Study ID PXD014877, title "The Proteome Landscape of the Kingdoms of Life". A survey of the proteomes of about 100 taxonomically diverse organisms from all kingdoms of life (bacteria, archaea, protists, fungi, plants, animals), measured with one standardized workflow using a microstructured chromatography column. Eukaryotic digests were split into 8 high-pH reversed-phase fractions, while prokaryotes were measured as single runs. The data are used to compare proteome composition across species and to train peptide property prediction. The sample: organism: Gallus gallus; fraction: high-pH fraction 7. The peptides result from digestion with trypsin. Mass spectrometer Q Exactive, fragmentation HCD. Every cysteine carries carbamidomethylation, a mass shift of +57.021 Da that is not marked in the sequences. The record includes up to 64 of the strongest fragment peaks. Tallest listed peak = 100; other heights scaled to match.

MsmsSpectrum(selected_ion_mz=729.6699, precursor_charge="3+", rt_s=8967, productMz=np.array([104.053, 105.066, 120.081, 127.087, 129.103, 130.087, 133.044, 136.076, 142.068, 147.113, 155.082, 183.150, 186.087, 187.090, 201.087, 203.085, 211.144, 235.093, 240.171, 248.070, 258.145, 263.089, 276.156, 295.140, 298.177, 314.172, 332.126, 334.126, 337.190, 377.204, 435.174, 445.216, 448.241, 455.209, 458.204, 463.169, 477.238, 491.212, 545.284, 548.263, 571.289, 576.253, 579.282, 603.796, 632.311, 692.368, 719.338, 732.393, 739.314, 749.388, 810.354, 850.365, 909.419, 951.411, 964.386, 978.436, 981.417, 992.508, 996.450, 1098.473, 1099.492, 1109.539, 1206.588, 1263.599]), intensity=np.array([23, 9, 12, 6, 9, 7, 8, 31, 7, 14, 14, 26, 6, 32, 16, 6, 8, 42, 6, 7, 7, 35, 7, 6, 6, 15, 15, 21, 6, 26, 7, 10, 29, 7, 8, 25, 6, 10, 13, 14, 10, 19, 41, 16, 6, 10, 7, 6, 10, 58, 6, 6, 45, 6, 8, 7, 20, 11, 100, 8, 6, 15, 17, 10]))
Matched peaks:
- y9, 996.450
- y7, 749.388
- y8, 909.419
- a2, 235.093
- y5, 579.282
- b2, 263.089
- imm(Y), 136.076
- y4, 448.241
- y3, 377.204
- int. PI-28, 183.150
- b4, 463.169
- imm(M), 104.053
- b3, 334.126
- b9, 981.417
- b5, 576.253
- y11, 1206.588
- int. AE, 201.087
- y11^2+, 603.796
- int. AEI, 314.172
- y10, 1109.539
- int. MAE, 332.126
- y1, 147.113
- int. GP, 155.082
- y12, 1263.599
- b6, 739.314
- y6, 692.368
- y1-18, 129.103
- imm(C(cam)), 133.044
- int. PISC, 458.204
- int. PI, 211.144
- b9-17, 964.386
- y2-18, 258.145
- y8^2+, 455.209
- a4, 435.174
- y2, 276.156
- y1-17, 130.087
- int. SC, 248.070
- y9-18, 978.436
- int. AEIY, 477.238
- int. AN, 186.087
- b7, 810.354
- int. GP-28, 127.087
- int. MA, 203.085
- y12^2+, 632.311
- int. PIS, 298.177
Putative peptide: MMAEIYANGPISCGIMATEK
Chance of being right: 99%
Modified residues: only the fixed ones | Theoretical neutral mass: 2185.9880 Da | Precursor error: -0.1 ppm | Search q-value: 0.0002 | Order not fixed by the main ion series: none